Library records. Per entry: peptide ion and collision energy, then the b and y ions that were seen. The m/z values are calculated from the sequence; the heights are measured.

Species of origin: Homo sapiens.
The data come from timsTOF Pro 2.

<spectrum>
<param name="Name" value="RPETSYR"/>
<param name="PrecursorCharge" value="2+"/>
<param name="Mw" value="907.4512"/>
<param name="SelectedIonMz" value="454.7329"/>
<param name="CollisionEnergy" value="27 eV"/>
<mz>338.182 383.204 425.214 484.251 526.262 571.283 655.305 734.347 752.357</mz>
<height>0.11 0.87 0.95 0.23 0.78 0.53 1.00 0.30 0.82</height>
<ion>"y2" "b3" "y3" "b4" "y4" "b5" "y5" "b6" "y6"</ion>
</spectrum>

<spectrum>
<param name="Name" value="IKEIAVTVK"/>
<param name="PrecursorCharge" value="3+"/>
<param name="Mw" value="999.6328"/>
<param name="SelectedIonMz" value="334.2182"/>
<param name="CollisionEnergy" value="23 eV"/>
<mz>242.186 246.181 347.229 371.229 446.297 484.313 517.334 555.350 630.419 654.419 759.461</mz>
<height>0.46 1.00 0.69 0.55 0.77 0.66 0.98 0.37 0.87 0.55 0.31</height>
<ion>"b2" "y2" "y3" "b3" "y4" "b4" "y5" "b5" "y6" "b6" "y7"</ion>
</spectrum>

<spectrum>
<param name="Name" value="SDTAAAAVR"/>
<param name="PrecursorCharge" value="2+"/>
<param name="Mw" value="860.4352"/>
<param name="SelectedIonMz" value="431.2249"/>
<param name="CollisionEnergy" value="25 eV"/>
<mz>203.066 274.187 304.114 345.224 375.151 416.262 446.188 487.299 517.225 558.336 659.383 687.331 774.410</mz>
<height>0.25 0.17 0.27 0.21 0.22 0.65 0.10 0.94 0.15 1.00 0.60 0.14 0.26</height>
<ion>"b2" "y2" "b3" "y3" "b4" "y4" "b5" "y5" "b6" "y6" "y7" "b8" "y8"</ion>
</spectrum>

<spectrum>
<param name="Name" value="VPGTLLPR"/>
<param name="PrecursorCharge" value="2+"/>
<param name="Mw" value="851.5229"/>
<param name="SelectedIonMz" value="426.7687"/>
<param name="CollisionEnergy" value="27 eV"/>
<mz>272.172 385.256 498.340 581.366 599.388 656.409 753.462</mz>
<height>0.46 0.38 0.20 0.06 0.29 1.00 0.51</height>
<ion>"y2" "y3" "y4" "b6" "y5" "y6" "y7"</ion>
</spectrum>

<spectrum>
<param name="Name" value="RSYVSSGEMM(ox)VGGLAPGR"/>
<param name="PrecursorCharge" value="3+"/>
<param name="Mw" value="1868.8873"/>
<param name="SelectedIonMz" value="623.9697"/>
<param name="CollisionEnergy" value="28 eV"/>
<mz>329.193 363.716 400.230 407.204 433.704 437.234 499.224 502.754 506.272 513.314 570.336 572.742 593.304 622.276 627.357 650.787 679.297 680.336 682.818 726.426 735.839 737.358 771.358 848.395 866.400 873.461 997.441 1004.502 1144.476</mz>
<height>0.26 0.20 0.16 0.23 0.17 0.16 0.17 0.31 0.23 0.13 0.40 0.82 0.15 0.25 1.00 0.15 0.14 0.17 0.24 0.54 0.16 0.22 0.25 0.11 0.47 0.28 0.39 0.03 0.07</height>
<ion>"y3" "y8²⁺" "y4" "b3" "b8²⁺" "y9²⁺" "b9²⁺" "y10²⁺" "b4" "y5" "y6" "b10²⁺" "b5" "b11²⁺" "y7" "b12²⁺" "b13²⁺" "b6" "y14²⁺" "y8" "b14²⁺" "b7" "b15²⁺" "b17²⁺" "b8" "y9" "b9" "y10" "b10"</ion>
</spectrum>

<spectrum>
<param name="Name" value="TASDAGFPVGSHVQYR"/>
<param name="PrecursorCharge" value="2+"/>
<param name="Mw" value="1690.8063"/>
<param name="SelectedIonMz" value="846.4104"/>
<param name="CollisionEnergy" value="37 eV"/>
<mz>375.151 446.188 466.241 503.210 565.309 650.278 702.368 789.400 846.399 846.422 903.421 945.490 1042.543 1189.611 1246.633 1317.670 1432.697</mz>
<height>0.23 0.45 0.13 0.29 0.31 0.77 0.18 0.15 0.63 1.00 0.25 0.11 0.50 0.12 0.24 0.11 0.21</height>
<ion>"b4" "b5" "y3" "b6" "y4" "b7" "y5" "y6" "b9" "y7" "b10" "y8" "y9" "y10" "y11" "y12" "y13"</ion>
</spectrum>

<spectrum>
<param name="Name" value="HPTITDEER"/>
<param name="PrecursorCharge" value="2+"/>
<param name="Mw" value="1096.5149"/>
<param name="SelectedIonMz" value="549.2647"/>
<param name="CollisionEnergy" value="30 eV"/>
<mz>235.119 304.162 433.204 548.231 550.298 649.279 665.325 762.363 863.411 960.463</mz>
<height>0.75 0.26 0.66 0.44 1.00 0.29 0.28 0.65 0.26 0.33</height>
<ion>"b2" "y2" "y3" "y4" "b5" "y5" "b6" "y6" "y7" "y8"</ion>
</spectrum>

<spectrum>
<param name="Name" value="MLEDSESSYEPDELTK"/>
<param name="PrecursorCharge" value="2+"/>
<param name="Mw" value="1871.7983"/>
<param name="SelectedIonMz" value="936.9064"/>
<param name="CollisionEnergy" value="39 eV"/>
<mz>245.132 374.174 489.201 576.233 702.367 705.276 831.409 879.340 994.473 1042.403 1168.537 1171.446 1499.638</mz>
<height>0.75 0.92 0.65 0.90 1.00 0.52 0.45 0.39 0.72 0.63 0.97 0.31 0.80</height>
<ion>"b2" "b3" "b4" "b5" "y6" "b6" "y7" "b8" "y8" "b9" "y10" "b10" "y13"</ion>
</spectrum>

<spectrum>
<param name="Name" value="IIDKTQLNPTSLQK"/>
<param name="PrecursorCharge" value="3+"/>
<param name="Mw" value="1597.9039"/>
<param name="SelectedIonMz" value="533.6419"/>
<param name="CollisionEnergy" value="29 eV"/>
<mz>227.175 337.198 350.205 388.255 470.297 475.287 571.345 576.335 606.335 629.362 673.388 686.875 699.404 743.417 787.431 812.488 900.515 926.531 1028.573 1129.621</mz>
<height>0.36 0.21 0.45 0.46 0.29 0.34 0.28 0.21 0.34 0.31 1.00 0.92 0.63 0.34 0.27 0.25 0.32 0.15 0.16 0.25</height>
<ion>"b2" "y6²⁺" "b6²⁺" "y3" "b4" "y4" "b5" "y5" "b11²⁺" "y11²⁺" "y6" "y12²⁺" "b6" "y13²⁺" "y7" "b7" "y8" "b8" "y9" "y10"</ion>
</spectrum>

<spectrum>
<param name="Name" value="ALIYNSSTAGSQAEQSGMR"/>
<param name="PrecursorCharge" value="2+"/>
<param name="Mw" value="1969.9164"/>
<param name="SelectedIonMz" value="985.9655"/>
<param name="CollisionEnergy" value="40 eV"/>
<mz>298.213 363.181 450.213 461.276 575.319 578.271 662.351 707.314 749.383 778.351 850.430 906.410 921.468 978.489 993.442 1050.463 1065.521 1121.500 1222.548 1309.580 1396.612 1510.655 1521.718 1608.750</mz>
<height>0.51 0.22 0.40 0.59 0.47 0.40 0.64 0.36 0.09 1.00 0.20 0.34 0.43 0.43 0.40 0.50 0.23 0.58 0.31 0.52 0.32 0.58 0.24 0.43</height>
<ion>"b3" "y3" "y4" "b4" "b5" "y5" "b6" "y6" "b7" "y7" "b8" "y8" "b9" "b10" "y9" "y10" "b11" "y11" "y12" "y13" "y14" "y15" "b15" "b16"</ion>
</spectrum>

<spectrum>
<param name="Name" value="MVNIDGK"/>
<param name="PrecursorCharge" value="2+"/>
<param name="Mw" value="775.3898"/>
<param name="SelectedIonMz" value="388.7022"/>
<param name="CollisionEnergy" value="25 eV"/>
<mz>204.134 231.116 319.161 345.159 432.245 458.243 546.288 573.270 630.292 645.357</mz>
<height>0.21 0.21 0.27 0.07 0.40 0.11 1.00 0.20 0.09 0.45</height>
<ion>"y2" "b2" "y3" "b3" "y4" "b4" "y5" "b5" "b6" "y6"</ion>
</spectrum>

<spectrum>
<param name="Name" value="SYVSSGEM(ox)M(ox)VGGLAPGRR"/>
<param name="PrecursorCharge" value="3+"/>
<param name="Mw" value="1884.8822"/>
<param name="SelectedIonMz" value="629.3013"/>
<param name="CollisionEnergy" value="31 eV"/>
<mz>251.103 350.171 388.242 437.203 485.294 524.235 556.331 588.802 653.324 681.834 725.350 768.867 818.401 882.527</mz>
<height>0.33 0.29 0.15 0.51 0.18 0.11 0.31 0.34 0.17 0.34 0.65 0.80 1.00 0.15</height>
<ion>"b2" "b3" "y3" "b4" "y4" "b5" "y5" "y11²⁺" "y12²⁺" "y13²⁺" "y14²⁺" "y15²⁺" "y16²⁺" "y9"</ion>
</spectrum>